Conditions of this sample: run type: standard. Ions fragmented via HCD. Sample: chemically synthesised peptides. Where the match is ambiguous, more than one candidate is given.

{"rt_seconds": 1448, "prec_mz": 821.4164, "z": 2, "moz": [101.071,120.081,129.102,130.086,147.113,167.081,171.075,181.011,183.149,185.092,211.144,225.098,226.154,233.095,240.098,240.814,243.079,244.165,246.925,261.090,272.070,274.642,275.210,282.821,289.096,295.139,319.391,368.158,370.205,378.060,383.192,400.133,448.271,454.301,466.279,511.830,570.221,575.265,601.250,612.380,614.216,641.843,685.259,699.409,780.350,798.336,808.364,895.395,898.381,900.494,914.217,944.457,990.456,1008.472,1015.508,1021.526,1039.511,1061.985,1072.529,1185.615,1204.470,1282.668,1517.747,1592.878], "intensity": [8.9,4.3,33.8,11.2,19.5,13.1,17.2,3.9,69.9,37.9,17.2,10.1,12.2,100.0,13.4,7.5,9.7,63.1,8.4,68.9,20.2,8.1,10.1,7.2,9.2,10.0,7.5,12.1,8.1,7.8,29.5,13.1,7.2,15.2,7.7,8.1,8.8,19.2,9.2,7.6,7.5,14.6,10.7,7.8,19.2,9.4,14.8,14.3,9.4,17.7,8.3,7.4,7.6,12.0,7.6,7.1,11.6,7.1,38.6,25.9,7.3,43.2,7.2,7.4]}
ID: EMVPLGDSNSHSLKK - 0.99
PTMs: none
Elemental formula: C69H116N20O24S
Theoretical neutral mass: 1640.8192 Da
Share of listed intensity explained: 42%
Order taken from the database: E1-M2, S8-N9, H11-L13
Explained peaks:
129.102: y1-H2O
130.086: y1-NH3
147.113: y1
233.095: a2
243.079: b2-H2O
261.090: b2
275.210: y2
383.192: internal-PLGD
466.279: internal-HSLK
612.380: y5
641.843: y12^2
699.409: y6
900.494: y8
1015.508: y9
1072.529: y10
1185.615: y11
1282.668: y12